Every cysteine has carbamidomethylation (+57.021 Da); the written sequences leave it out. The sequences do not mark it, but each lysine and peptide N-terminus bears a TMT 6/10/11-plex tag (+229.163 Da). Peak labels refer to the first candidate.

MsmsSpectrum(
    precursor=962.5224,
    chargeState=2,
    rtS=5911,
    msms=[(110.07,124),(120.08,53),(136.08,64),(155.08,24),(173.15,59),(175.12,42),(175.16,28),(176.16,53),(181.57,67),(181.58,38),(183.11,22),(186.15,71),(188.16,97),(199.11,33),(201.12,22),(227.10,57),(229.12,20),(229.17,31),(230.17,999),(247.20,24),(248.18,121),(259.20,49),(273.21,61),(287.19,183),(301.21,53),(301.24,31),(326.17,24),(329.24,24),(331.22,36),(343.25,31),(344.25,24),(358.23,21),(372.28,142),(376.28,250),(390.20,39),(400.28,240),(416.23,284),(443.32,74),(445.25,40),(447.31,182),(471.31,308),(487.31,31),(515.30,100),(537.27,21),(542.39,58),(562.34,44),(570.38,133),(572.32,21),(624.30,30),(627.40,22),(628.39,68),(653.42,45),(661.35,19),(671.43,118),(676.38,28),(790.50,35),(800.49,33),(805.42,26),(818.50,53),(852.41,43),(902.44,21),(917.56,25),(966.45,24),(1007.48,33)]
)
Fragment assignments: y1 376.28, y2 447.31, y3 562.34, y4 676.38, y5 805.42, y7 1007.48, b1 287.19, b2 400.28, b3 471.31, b4 570.38, b5 671.43, b6 818.50, b7 917.56, y6-H2O 902.44, b5-H2O 653.42, b6-H2O 800.49, a1 259.20, a2 372.28, a3 443.32, a4 542.39, a6 790.50, imm(F) 120.08, intact tag 230.17
Likeliest peptide: GLAVTFVSDENDAK [99%]
Modifications: only the fixed ones
Formula: C79[13C]8H140N18[15N]2O28
Share of listed intensity explained: 60%
Bonds covered: 12 of 13
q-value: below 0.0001
Source protein: ATP-dependent RNA helicase DDX39A (Ddx39a, Q8VDW0)
Residues: 384-397
Organism: Mus musculus
Measured neutral mass: 1923.030 Da

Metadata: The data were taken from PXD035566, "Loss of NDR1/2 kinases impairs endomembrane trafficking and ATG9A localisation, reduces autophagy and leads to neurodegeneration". The material is from Mus musculus. Experimental condition: strain: C57BL/6J background; material: hippocampus; time: postnatal day 20; extract: total proteome (phospho-enrichment flow-through), high-pH reversed-phase fraction; tmt mix: 5 control and 5 Ndr1/2 double knockout hippocampi; fraction: high-pH fraction 4. The protease here was trypsin. These are HCD spectra acquired on Orbitrap Eclipse.